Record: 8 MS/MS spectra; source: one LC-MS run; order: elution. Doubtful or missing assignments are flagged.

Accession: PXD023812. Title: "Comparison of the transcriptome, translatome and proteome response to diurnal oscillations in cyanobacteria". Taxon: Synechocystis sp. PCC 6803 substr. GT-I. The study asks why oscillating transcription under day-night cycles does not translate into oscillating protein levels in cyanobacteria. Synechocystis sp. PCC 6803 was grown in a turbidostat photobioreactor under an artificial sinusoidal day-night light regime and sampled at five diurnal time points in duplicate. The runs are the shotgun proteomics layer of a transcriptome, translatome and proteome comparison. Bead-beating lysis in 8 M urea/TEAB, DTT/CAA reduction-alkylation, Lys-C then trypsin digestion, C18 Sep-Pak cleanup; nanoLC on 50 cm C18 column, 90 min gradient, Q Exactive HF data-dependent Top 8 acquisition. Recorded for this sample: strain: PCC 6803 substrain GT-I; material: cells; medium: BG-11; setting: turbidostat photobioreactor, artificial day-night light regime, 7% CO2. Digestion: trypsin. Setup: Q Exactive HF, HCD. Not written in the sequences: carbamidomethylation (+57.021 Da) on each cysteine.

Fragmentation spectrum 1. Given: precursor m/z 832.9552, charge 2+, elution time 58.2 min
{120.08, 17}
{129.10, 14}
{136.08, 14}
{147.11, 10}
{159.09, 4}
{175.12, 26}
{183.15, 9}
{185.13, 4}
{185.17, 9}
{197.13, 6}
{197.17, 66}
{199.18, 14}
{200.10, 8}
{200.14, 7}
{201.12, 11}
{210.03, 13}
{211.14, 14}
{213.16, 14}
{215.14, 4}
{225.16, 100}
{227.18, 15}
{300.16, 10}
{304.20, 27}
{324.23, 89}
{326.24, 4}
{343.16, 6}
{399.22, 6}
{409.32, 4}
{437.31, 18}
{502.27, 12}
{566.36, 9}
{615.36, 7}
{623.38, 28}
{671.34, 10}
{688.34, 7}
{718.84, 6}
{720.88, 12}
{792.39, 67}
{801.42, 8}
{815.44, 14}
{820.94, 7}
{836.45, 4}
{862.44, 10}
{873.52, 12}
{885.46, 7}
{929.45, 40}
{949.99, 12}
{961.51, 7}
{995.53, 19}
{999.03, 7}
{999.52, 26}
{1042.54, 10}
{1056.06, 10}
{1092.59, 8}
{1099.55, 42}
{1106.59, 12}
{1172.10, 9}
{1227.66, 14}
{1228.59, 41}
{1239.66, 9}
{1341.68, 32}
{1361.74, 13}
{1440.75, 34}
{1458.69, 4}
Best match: (+26.02)-VVVIEGLHPLYDER
Confidence: probable
Precursor mass error: +1.5 ppm
What each peak is: 225.16 [b_2]; 324.23 [b_3]; 792.39 [y_6]; 197.17 [a_2]; 1099.55 [y_9]; 1228.59 [y_10]; 929.45 [y_7]; 1440.75 [y_12]; 1341.68 [y_11]; 623.38 [b_6]; 175.12 [y_1]; 437.31 [b_4]; 213.16 [internal VI]; 211.14 [internal PL]; 136.08 [imm(Y)]; 1361.74 [b_12]; 873.52 [b_8]; 720.88 [y_12 2+]; 671.34 [y_11 2+]; 300.16 [internal IEG]; 1042.54 [y_8]; 185.17 [internal VI-CO]; 566.36 [b_5]; 183.15 [internal PL-CO]; 399.22 [internal VIEG]; 409.32 [a_4]

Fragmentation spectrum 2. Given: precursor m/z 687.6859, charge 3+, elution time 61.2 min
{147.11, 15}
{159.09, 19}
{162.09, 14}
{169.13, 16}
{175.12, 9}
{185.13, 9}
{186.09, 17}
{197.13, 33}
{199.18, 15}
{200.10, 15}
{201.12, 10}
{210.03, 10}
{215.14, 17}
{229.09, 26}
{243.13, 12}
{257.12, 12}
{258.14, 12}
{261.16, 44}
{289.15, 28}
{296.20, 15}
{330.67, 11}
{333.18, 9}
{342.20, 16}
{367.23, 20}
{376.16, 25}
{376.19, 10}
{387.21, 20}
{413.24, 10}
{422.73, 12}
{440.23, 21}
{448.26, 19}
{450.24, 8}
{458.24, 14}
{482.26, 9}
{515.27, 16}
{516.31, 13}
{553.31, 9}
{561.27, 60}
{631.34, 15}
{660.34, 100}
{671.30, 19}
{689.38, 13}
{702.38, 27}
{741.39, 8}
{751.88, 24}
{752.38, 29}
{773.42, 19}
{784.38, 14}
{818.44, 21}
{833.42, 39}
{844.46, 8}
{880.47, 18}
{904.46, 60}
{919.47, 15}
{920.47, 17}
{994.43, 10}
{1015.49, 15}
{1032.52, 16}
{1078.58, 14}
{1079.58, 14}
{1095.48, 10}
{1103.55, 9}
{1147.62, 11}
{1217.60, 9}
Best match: (+26.02)-VYSGQVIANAQAMADQLQK
Confidence: probable
Precursor mass error: -0.1 ppm
What each peak is: 660.34 [b_6]; 904.46 [y_8]; 561.27 [b_5]; 261.16 [a_2]; 833.42 [y_7]; 289.15 [b_2]; 702.38 [y_6]; 773.42 [b_7]; 186.09 [internal GQ]; 1032.52 [y_9]; 147.11 [y_1]; 1015.49 [y_9-NH3]; 631.34 [y_5]; 200.10 [internal AQ]; 516.31 [y_4]; 258.14 [y_2-NH3]; 257.12 [internal ANA]; 376.19 [b_3]; 1103.55 [y_10]; 1217.60 [y_11]; 185.13 [internal IA]; 844.46 [b_8]

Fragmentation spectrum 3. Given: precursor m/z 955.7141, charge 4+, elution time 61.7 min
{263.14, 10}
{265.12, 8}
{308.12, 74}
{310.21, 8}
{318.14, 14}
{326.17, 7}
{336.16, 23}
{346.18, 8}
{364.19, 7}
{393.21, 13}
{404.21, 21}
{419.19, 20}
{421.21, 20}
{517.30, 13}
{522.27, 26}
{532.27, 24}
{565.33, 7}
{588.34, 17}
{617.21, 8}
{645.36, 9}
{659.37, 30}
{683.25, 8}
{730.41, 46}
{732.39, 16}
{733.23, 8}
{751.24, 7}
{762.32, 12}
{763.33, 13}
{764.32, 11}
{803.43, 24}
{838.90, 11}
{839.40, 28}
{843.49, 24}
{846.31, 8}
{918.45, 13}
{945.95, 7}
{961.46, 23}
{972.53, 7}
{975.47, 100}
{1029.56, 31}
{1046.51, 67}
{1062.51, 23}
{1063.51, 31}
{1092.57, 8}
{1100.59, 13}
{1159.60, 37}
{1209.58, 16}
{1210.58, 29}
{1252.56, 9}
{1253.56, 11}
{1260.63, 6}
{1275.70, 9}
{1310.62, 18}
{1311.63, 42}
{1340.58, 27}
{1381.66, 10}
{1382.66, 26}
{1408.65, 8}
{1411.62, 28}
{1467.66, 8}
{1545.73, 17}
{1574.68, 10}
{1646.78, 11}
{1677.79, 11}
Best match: SGYIPVISSVAADEFGQAHNINADTCAGELAAALGAEK via the M+2 peak
Confidence: likely
Also possible: SGYIPVISSVAADEFGQAHNIN(+0.98)ADTCAGELAAALGAEK via the M+1 peak, unlikely; SGYIPVISSVAADEFGQAHN(+0.98)INADTCAGELAAALGAEK via the M+1 peak, unlikely
Deamidation and a 13C precursor both add about 1 Da.
What each peak is (top candidate): 308.12 [b_3]; 730.41 [b_7]; 1029.56 [y_11]; 659.37 [y_7]; 843.49 [y_9]; 404.21 [y_4]; 421.21 [b_4]; 588.34 [y_6]; 1100.59 [y_12]; 517.30 [y_5]; 393.21 [a_4]; 310.21 [internal IPV]; 972.53 [y_10]

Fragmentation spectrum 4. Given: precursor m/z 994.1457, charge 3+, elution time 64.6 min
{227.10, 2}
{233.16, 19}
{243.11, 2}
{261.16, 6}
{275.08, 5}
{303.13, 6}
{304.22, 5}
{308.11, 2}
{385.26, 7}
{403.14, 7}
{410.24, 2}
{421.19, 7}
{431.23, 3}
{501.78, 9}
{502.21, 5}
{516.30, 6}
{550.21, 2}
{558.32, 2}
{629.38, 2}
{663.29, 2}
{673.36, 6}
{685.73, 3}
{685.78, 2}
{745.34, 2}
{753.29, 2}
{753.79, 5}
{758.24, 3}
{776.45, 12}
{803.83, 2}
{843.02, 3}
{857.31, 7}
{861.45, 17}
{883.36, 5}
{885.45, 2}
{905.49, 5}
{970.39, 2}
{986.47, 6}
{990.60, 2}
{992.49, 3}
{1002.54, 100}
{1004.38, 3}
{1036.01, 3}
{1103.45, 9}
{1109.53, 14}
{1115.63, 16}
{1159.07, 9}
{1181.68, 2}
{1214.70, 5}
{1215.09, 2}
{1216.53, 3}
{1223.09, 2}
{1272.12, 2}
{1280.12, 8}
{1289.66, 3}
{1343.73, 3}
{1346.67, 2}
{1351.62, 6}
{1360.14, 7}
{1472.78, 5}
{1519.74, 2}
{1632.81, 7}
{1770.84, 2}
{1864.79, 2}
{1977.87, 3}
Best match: LFCNQVFVSDHCEEVIPEFLMPLR via the M+1 peak
Confidence: confident
What each peak is: 1002.54 [y_8]; 233.16 [a_2]; 1115.63 [y_9]; 1109.53 [y_18 2+]; 776.45 [y_6]; 1159.07 [y_19 2+]; 501.78 [y_8 2+]; 1280.12 [y_21 2+]; 403.14 [internal CNQ]; 385.26 [y_3]; 421.19 [b_3]; 1360.14 [y_22 2+]; 1632.81 [y_13]; 261.16 [b_2]; 516.30 [y_4]; 1351.62 [y_22-NH3 2+]; 986.47 [y_16 2+]; 905.49 [y_7]; 275.08 [internal CN]; 1472.78 [y_12]; 883.36 [b_14 2+]; 1214.70 [y_10]; 502.21 [internal CNQV]; 1036.01 [y_17 2+]; 1343.73 [y_11]; 1977.87 [b_16]; 243.11 [internal NQ]; 1864.79 [b_15]; 550.21 [internal FCNQ]; 629.38 [y_5]; 558.32 [y_9 2+]; 745.34 [b_6-NH3]; 308.11 [internal FC]; 1223.09 [y_20 2+]; 663.29 [b_5]; 227.10 [internal PE]; 885.45 [y_14 2+]

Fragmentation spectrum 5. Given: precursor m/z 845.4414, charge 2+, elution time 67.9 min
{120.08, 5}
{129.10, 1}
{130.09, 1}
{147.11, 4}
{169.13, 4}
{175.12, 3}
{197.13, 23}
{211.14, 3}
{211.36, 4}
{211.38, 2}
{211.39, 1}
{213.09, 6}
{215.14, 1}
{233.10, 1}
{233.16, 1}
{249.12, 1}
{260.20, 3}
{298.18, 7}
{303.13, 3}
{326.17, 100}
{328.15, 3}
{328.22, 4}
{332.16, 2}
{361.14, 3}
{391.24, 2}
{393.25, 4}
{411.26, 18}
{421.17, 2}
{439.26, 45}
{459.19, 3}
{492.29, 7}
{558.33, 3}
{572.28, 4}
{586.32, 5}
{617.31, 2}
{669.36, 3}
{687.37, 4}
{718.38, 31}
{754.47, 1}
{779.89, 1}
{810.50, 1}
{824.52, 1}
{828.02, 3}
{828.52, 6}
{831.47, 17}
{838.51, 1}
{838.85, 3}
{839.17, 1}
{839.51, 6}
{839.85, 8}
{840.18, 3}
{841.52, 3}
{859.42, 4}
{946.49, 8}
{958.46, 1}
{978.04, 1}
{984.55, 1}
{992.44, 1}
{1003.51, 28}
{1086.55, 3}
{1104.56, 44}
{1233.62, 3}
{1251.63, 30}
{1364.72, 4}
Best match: (+26.02)-LGELFTGDLPETMIK
Confidence: probable
Precursor mass error: -0.7 ppm
What each peak is: 326.17 [b_3]; 439.26 [b_4]; 1104.56 [y_10]; 718.38 [y_6]; 1251.63 [y_11]; 1003.51 [y_9]; 197.13 [b_2]; 411.26 [a_4]; 831.47 [y_7]; 946.49 [y_8]; 492.29 [y_4]; 298.18 [a_3]; 586.32 [b_5]; 120.08 [imm(F)]; 169.13 [a_2]; 859.42 [b_8]; 147.11 [y_1]; 687.37 [b_6]; 1364.72 [y_12]; 572.28 [internal PETMI]; 328.15 [internal PET]; 260.20 [y_2]; 1233.62 [y_11-H2O]; 459.19 [internal PETM]; 1086.55 [y_10-H2O]; 211.14 [internal LP]; 558.33 [a_5]; 669.36 [b_6-H2O]; 391.24 [y_3]; 421.17 [internal FTGD]; 617.31 [y_11-H2O 2+]; 233.10 [internal TM]; 130.09 [y_1-NH3]; 249.12 [internal FT]; 129.10 [y_1-H2O]

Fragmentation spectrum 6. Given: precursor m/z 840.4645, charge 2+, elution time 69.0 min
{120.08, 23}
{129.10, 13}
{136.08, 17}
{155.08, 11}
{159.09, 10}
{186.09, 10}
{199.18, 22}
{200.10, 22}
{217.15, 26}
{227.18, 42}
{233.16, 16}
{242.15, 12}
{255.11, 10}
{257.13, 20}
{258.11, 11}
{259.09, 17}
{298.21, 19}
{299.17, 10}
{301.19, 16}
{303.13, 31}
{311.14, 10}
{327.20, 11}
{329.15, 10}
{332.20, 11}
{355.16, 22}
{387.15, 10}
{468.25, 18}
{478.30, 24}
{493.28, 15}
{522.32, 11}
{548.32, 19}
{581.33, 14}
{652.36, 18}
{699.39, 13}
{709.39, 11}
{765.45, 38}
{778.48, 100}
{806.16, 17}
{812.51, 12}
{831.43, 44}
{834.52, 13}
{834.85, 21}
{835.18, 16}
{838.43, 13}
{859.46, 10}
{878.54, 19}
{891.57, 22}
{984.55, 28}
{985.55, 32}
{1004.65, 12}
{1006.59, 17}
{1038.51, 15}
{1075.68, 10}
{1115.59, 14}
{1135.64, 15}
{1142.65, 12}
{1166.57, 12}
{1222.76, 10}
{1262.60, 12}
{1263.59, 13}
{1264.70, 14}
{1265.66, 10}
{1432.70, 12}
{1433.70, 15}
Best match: LLAPEQILQEEAQVV
Confidence: confident
Precursor mass error: +0.2 ppm | Peptide ends: one end was not made by the enzyme
What each peak is: 227.18 [b_2]; 765.45 [b_7]; 217.15 [y_2]; 199.18 [a_2]; 355.16 [internal PEQ]; 298.21 [b_3]; 878.54 [b_8]; 468.25 [internal PEQI]; 652.36 [b_6]; 1006.59 [b_9]; 1135.64 [b_10]; 581.33 [internal PEQIL]; 327.20 [y_3-H2O]; 709.39 [internal PEQILQ]; 387.15 [internal QEE]; 329.15 [internal EAQ]; 311.14 [internal EAQ-H2O]; 299.17 [internal AQV]

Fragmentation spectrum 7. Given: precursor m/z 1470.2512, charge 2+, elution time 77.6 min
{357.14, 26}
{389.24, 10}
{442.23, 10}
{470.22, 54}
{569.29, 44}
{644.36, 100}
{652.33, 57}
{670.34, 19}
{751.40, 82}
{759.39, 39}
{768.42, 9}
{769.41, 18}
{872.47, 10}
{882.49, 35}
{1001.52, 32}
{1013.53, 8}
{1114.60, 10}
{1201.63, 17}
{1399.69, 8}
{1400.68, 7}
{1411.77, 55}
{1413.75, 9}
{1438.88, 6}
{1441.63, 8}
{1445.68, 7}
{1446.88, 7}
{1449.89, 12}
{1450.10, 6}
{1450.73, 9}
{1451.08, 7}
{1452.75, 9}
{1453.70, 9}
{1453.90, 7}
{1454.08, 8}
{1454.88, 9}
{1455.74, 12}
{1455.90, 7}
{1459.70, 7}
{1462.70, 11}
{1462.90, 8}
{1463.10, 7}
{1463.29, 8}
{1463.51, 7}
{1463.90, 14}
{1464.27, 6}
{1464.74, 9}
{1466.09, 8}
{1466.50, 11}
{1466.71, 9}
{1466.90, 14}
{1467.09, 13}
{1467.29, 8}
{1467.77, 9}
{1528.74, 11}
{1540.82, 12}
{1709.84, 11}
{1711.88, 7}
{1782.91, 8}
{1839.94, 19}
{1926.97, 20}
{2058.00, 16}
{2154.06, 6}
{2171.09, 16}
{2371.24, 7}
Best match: (+26.02)-SADGLVTVLMSGNQEPLSIEIDPSALEK
Confidence: probable
Precursor mass error: +1.1 ppm
What each peak is: 644.36 [y_6]; 751.40 [b_8-H2O]; 652.33 [b_7-H2O]; 1411.77 [y_13]; 470.22 [b_5]; 569.29 [b_6]; 759.39 [y_7]; 882.49 [b_9]; 1001.52 [y_9]; 357.14 [b_4]; 1926.97 [y_18]; 1839.94 [y_17]; 670.34 [b_7]; 769.41 [b_8]; 1201.63 [y_11]; 2058.00 [y_19]; 2171.09 [y_20]; 1540.82 [y_14]; 1528.74 [b_15]; 389.24 [y_3]; 1114.60 [y_10]; 872.47 [y_8]; 442.23 [a_5]; 1013.53 [b_10]; 1399.69 [b_14]; 1782.91 [y_16]; 2154.06 [y_20-NH3]

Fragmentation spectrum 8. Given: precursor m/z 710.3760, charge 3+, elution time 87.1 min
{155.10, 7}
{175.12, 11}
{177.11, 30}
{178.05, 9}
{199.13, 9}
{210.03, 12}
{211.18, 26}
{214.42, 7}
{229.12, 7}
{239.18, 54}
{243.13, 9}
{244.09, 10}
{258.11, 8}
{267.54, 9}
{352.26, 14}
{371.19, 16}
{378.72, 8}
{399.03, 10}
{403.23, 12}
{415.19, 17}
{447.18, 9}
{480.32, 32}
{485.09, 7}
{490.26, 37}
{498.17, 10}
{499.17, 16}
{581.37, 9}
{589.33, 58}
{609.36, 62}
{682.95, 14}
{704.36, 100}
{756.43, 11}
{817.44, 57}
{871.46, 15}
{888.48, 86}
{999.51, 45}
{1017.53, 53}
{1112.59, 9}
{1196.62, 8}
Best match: (+26.02)-VLLQEFDQLEALDVSLDR
Confidence: probable
Precursor mass error: +0.5 ppm
What each peak is: 704.36 [y_6]; 888.48 [y_8]; 609.36 [b_5]; 589.33 [y_5]; 817.44 [y_7]; 239.18 [b_2]; 1017.53 [y_9]; 999.51 [b_8]; 490.26 [y_4]; 480.32 [b_4]; 211.18 [a_2]; 371.19 [internal LQE]; 871.46 [b_7]; 352.26 [b_3]; 403.23 [y_3]; 175.12 [y_1]; 756.43 [b_6]; 244.09 [internal DQ]; 243.13 [internal LE]; 1112.59 [b_9]; 258.11 [internal QE]; 229.12 [internal LD]